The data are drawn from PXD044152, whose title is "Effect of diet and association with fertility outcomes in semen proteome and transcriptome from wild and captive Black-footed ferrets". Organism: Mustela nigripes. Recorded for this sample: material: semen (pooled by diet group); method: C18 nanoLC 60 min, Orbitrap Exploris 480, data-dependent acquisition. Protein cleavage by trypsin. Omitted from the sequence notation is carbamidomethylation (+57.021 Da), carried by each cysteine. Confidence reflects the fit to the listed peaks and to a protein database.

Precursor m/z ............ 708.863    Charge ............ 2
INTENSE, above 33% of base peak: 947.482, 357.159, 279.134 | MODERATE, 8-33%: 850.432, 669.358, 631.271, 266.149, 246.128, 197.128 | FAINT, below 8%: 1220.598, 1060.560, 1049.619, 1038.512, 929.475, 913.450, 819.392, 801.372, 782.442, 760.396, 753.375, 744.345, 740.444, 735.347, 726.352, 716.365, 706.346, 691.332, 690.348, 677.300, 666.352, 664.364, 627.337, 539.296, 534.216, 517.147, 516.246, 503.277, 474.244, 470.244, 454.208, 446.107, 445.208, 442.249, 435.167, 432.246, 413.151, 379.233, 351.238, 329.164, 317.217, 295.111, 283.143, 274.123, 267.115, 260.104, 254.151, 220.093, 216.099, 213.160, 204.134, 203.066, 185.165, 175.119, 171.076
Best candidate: PVCIPPSYADLGK [99%]
Theoretical neutral mass: 1415.7119 Da; Explained intensity: 59%; From protein: Non-selective voltage-gated ion channel VDAC2 (VDAC2, M3XVY6); Residues: 11-23; Order not fixed by the main ion series: P1-V2, G12-K13
Ions assigned:
- b2, 197.128
- y2, 204.134
- internal CI-CO, 246.128
- internal VC, 260.104
- internal CI, 274.123
- y3, 317.217
- a3, 329.164
- b3, 357.159
- y4, 432.246
- a4, 442.249
- internal PPSY, 445.208
- b4, 470.244
- y9++, 474.244
- y5, 503.277
- internal PPSYA, 516.246
- internal PSYAD, 534.216
- internal PPSYAD, 631.271
- y6, 666.352
- y7, 753.375
- y8, 850.432
- y9-H2O, 929.475
- y9, 947.482
- y10, 1060.560
- y11, 1220.598